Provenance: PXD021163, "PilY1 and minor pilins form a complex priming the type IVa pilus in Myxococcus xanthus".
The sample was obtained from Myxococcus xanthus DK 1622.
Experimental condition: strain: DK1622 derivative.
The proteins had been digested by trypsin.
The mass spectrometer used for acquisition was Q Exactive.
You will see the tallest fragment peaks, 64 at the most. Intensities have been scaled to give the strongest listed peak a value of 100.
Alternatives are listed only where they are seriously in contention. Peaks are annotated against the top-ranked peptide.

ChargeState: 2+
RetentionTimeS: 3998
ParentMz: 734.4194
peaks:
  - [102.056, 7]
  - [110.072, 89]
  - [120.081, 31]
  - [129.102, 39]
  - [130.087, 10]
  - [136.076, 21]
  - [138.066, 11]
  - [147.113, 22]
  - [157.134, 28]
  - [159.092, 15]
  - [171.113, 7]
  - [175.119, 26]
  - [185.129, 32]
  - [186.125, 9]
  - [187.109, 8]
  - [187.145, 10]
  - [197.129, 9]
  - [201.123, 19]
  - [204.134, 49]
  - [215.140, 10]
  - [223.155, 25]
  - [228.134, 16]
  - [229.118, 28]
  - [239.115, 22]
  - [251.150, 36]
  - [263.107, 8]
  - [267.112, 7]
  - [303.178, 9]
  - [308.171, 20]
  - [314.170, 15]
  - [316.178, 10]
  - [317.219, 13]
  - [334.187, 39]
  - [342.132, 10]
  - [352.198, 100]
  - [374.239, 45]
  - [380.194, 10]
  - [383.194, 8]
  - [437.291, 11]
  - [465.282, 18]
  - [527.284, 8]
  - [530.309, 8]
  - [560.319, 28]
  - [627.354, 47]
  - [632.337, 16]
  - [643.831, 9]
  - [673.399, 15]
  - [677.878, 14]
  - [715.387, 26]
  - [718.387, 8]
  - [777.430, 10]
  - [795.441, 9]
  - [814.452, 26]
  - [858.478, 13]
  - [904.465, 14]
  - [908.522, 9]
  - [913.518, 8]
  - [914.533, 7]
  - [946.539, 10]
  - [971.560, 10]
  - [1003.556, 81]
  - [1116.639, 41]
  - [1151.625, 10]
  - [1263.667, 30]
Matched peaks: 147.11 -> y1, 204.13 -> y2, 317.22 -> y3, 374.24 -> y4, 560.32 -> y5, 673.40 -> y6, 946.54 -> y9, 1003.56 -> y10, 1116.64 -> y11, 627.35 -> y12^2, 677.88 -> y13^2, 215.14 -> b2, 352.20 -> b3, 465.28 -> b4, 795.44 -> b8, 908.52 -> b9, 1151.63 -> b11, 129.10 -> y1-18, 130.09 -> y1-17, 186.13 -> y2-18, 187.11 -> y2-17, 197.13 -> b2-18, 334.19 -> b3-18, 777.43 -> b8-18, 187.15 -> a2, 437.29 -> a4, 171.11 -> internal-LG, 223.16 -> internal-HL-28, 228.13 -> internal-GLG, 239.12 -> internal-TH, 251.15 -> internal-HL, 308.17 -> internal-HLG, 110.07 -> imm(H), 159.09 -> imm(W)
Peptide call: ITHLGSSVLWGLGK
Confidence: 99%
Modifications: none | Formula: C68H110N18O18 | Calculated monoisotopic mass: 1466.8245 Da | Precursor mass error: -0.2 ppm | Matched intensity: 66% | Backbone bonds with an ion: 11 of 13 | Taxon: Myxococcus xanthus | Neutral mass: 1466.824 Da
Apparently also in the isolation window: VEVQAPEDFQGSVVGQLNQR/3 at m/z 734.04, with 175.12 -> y1, 229.12 -> b2, 303.18 -> y2, 527.28 -> b5, 530.31 -> y4, 715.39 -> y6, 814.45 -> y7, 913.52 -> y8